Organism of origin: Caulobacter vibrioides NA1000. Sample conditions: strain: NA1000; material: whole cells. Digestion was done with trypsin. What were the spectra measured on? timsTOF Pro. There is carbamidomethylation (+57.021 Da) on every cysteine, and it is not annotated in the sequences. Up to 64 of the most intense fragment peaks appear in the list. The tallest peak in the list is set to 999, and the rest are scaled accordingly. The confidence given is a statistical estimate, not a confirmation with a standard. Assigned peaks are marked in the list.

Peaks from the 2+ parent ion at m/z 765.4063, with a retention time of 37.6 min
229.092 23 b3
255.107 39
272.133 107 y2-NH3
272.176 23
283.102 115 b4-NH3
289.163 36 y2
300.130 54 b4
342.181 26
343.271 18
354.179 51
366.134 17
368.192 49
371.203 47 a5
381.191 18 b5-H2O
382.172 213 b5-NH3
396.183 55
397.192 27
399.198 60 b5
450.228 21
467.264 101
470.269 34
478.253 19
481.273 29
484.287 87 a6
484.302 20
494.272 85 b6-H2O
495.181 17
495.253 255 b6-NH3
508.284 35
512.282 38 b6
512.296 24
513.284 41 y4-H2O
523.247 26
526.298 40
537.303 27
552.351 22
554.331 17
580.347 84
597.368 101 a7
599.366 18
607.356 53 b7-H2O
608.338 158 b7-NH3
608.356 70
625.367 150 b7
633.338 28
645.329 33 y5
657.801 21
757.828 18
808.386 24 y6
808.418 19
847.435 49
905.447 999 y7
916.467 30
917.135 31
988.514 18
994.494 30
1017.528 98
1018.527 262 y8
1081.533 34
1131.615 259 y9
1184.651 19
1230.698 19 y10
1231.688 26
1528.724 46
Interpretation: GNGAVLLPYNIENR
Match probability: 0.95
Modified residues: none; Bond coverage: 8 of 13; Source protein: GDP-mannose pyrophosphatase (CCNA_03645, A0A0H3CFI3); Species: Caulobacter vibrioides; Neutral mass: 1528.798 Da
Another precursor seems to contribute: LGYDSFVDYPTPR (2+, m/z 765.37): 470.269 y4, 633.338 y5, 847.435 y7, 994.494 y8, 1081.533 y9